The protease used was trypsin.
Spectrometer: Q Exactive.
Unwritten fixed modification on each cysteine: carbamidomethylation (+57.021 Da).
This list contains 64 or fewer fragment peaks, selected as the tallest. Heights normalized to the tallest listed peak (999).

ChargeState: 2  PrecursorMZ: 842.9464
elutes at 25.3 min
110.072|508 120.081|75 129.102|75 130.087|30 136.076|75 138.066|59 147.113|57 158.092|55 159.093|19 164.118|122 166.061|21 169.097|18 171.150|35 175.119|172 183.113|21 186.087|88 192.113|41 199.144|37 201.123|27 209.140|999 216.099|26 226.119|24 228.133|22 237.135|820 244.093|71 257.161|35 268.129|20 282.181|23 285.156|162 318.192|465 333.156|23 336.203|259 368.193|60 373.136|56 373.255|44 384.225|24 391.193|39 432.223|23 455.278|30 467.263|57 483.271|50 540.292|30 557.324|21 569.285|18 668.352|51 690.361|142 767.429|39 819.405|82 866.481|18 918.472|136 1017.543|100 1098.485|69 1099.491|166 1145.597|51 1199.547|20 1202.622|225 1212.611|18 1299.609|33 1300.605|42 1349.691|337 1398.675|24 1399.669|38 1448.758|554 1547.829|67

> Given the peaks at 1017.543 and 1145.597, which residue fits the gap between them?
Observed difference: 128.054. Matching residue: glutamine (Q). Residue mass: 128.059.

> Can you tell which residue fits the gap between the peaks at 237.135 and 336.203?
Taking the difference yields 99.068, in agreement with valine (V), residue mass 99.068.

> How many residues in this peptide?
15 residues in total.

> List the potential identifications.
HVVFGQVIEGMDVVR, probability 99%

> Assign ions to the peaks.
  175.119 y1
  373.255 y3
  918.472 y8
  1017.543 y9
  1145.597 y10
  1202.622 y11
  1349.691 y12
  1448.758 y13
  1547.829 y14
  237.135 b2
  336.203 b3
  483.271 b4
  540.292 b5
  668.352 b6
  158.092 y1-NH3
  257.161 y2-NH3
  318.192 b3-H2O
  209.140 a2
  455.278 a4
  171.150 internal VV-CO
  186.087 internal GQ
  199.144 internal VV
  228.133 internal QV
  285.156 internal GQV
  333.156 internal FGQ
  432.223 internal VFGQ
  110.072 immonium H
  120.081 immonium F

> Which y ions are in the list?
y1, y3, y8, y9, y10, y11, y12, y13 and y14.